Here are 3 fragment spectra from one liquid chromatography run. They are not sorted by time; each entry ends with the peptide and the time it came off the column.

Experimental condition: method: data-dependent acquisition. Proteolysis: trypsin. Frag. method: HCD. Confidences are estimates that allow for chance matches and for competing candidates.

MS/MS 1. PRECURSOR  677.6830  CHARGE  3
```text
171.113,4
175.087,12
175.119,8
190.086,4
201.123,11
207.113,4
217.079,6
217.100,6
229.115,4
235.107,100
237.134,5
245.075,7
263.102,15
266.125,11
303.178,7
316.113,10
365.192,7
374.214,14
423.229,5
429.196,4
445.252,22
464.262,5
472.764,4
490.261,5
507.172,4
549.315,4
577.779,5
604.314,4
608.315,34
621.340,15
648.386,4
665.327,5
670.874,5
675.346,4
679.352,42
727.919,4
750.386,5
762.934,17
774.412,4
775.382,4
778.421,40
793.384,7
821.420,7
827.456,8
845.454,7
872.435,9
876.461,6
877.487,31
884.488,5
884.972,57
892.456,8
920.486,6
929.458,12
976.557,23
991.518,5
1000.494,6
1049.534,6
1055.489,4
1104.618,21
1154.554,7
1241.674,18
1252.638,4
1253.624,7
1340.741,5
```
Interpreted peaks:
ion	m/z
y1+ +R	175.119
y3+ +GA	303.178
y4+ +A	374.214
y5+ +A	445.252
y6+ +Y	608.315
y7+ +A	679.352
y8+ +V	778.421
y9+ +V	877.487
y10+ +V	976.557
y11+ +Q	1104.618
y12+ +H	1241.674
y12++	621.340
y13+ +V	1340.741
y13++	670.874
y15++ +AL	762.934
y16++ +E	827.456
y17++ +N[Deamidated]	884.972
b2+ +DF	263.102
b4+ +N[Deamidated]E	507.172
b9+	1055.489
b10+ +V	1154.554
b10++	577.779
b11+ +V	1253.624
y17-NH3++	876.461
a2+	235.107
VA internal	171.113
VH internal	237.134
N[Deamidated]E internal	245.075
HQ internal	266.125
N[Deamidated]EA internal	316.113
VHQ internal	365.192
N[Deamidated]EAL internal	429.196
VHQV internal	464.262
Best hit: DFN[Deamidated]EALVHQVVVAYAAGAR (firm)
tR = 55.6 min

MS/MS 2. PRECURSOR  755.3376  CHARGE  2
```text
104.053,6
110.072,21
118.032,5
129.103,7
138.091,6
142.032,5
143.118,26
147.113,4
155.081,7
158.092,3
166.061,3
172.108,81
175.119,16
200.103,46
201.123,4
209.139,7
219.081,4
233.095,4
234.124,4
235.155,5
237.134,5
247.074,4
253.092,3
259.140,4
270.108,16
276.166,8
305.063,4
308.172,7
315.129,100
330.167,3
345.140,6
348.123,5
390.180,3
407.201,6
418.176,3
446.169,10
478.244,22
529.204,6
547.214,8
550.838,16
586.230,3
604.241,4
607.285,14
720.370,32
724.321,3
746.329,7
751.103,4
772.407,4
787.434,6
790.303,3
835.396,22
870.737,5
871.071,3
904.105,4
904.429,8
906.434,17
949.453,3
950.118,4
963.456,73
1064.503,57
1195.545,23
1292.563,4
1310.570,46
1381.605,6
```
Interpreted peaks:
ion	m/z
y1+ +R	175.119
y2+ +T	276.166
y4+ +AM	478.244
y5+ +E	607.285
y6+ +I	720.370
y7+ +D	835.396
y8+ +A	906.434
y9+ +G	963.456
y10+ +T	1064.503
y11+ +M	1195.545
y12+ +D	1310.570
y13+ +A	1381.605
b2+ +[Carbamidomethyl]-AA	200.103
b3+ +D	315.129
b4+ +M	446.169
b5+ +T	547.214
b6+ +G	604.241
b8+ +AD	790.303
y1-NH3+	158.092
y2-NH3+	259.140
y3-NH3+	390.180
y12-H2O+	1292.563
b5-H2O+	529.204
b6-H2O+	586.230
a2+	172.108
a4+	418.176
precursor-H2O++	746.329
DM-CO internal	219.081
MT internal	233.095
DM internal	247.074
TGAD internal	345.140
DMT internal	348.123
imm. M	104.053
Best hit: [Carbamidomethyl]-AADMTGADIEAMTR (good)
tR = 31.8 min

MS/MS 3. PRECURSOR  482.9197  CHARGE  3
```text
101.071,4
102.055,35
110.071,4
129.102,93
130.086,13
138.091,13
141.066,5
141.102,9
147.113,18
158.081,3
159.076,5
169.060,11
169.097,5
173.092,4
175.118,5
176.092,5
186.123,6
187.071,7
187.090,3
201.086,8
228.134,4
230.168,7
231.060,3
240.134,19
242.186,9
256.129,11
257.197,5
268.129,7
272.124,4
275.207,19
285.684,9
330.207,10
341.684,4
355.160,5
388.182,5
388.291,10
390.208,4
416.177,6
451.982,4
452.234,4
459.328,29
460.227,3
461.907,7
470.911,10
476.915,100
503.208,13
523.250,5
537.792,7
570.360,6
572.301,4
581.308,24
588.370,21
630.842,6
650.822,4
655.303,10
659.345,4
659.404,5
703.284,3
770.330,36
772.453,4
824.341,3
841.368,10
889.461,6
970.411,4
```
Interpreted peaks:
ion	m/z
y1+ +K	147.113
y2+ +K	275.207
y3+ +L	388.291
y4+ +A	459.328
y4++	230.168
y5+ +E	588.370
y6+ +A	659.404
y6++	330.207
y8+ +DD	889.461
y9++ +K[Carbamidomethyl]	537.792
y10++ +S	581.308
y11++ +V	630.842
b2+ +EG	187.071
b12++	650.822
y1-H2O+	129.102
y1-NH3+	130.086
y2-H2O+	257.197
y5-H2O+	570.360
y5-H2O++	285.684
y10-H2O++	572.301
b2-H2O+	169.060
b3-H2O+	268.129
b4-H2O+	355.160
b6-H2O+	655.303
b7-H2O+	770.330
b8-H2O+	841.368
b9-H2O+	970.411
a1+	102.055
a2+	159.076
precursor-H2O+++	476.915
AE-CO internal	173.092
AE internal	201.086
DD internal	231.060
LK internal	242.186
AEA internal	272.124
SK[Carbamidomethyl]D internal	388.182
K[Carbamidomethyl]DD internal	416.177
SK[Carbamidomethyl]DD internal	503.208
Best hit: EGVSK[Carbamidomethyl]DDAEALKK (good)
tR = 15.6 min